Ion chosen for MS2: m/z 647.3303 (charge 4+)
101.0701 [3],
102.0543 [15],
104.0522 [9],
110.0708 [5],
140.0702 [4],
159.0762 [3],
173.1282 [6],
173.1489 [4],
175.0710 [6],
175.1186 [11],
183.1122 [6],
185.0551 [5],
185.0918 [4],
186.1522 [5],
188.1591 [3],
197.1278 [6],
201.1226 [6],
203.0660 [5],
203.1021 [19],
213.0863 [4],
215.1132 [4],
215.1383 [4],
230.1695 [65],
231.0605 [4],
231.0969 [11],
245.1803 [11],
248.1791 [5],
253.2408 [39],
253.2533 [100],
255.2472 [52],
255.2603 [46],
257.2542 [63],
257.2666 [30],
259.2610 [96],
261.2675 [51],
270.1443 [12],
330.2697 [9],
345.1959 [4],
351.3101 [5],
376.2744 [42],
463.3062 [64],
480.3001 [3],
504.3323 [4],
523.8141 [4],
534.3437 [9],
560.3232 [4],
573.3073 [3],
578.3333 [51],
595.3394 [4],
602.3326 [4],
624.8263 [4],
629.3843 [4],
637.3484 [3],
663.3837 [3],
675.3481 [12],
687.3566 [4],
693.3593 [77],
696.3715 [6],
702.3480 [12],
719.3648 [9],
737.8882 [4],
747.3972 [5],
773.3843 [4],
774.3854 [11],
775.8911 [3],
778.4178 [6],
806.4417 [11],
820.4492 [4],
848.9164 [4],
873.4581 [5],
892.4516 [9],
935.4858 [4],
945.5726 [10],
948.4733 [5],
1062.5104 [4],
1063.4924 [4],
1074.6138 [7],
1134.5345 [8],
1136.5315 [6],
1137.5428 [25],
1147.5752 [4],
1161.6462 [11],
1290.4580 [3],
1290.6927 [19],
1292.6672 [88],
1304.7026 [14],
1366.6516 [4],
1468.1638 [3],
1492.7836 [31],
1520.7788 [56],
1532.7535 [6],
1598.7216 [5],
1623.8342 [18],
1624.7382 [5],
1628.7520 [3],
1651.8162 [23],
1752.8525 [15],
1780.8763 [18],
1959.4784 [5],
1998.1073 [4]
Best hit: TEEDK(tmt)K(tmt)DSEMEIDDSK(tmt) 99%
Monoisotopic mass: 2585.2987 Da
Precursor mass error: -2.5 ppm
Intensity explained: 37%
Bonds covered: 11 of 15
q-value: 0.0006
Species: Mytilus galloprovincialis
Precursor neutral mass: 2585.292 Da
Labelled peaks: 376.2744 -> y1 | 463.3062 -> y2 | 578.3333 -> y3 | 693.3593 -> y4 | 806.4417 -> y5 | 935.4858 -> y6 | 231.0969 -> b2 | 595.3394 -> b6 2+ | 1304.7026 -> b7 | 696.3715 -> b8 2+ | 1520.7788 -> b9 | 1651.8162 -> b10 | 1780.8763 -> b11 | 1062.5104 -> b14 2+ | 560.3232 -> y3-H2O | 675.3481 -> y4-H2O | 213.0863 -> b2-H2O | 203.1021 -> a2 | 1492.7836 -> a9 | 1623.8342 -> a10 | 602.3326 -> internal-EDK(tmt) | 945.5726 -> internal-DK(tmt)K(tmt)D | 102.0543 -> E immonium | 104.0522 -> M immonium | 230.1695 -> whole tag

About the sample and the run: The biological source of the sample is Mytilus galloprovincialis. Recorded for this sample: material: oocytes; multiplexed conditions: seawater control, DMSO 1.5 M, ethylene glycol 1.5 M, each cryoprotectant with flash freezing or monitored slow freezing; fraction: 1. Digestion protease: trypsin. Spectrometer: LTQ Orbitrap Elite.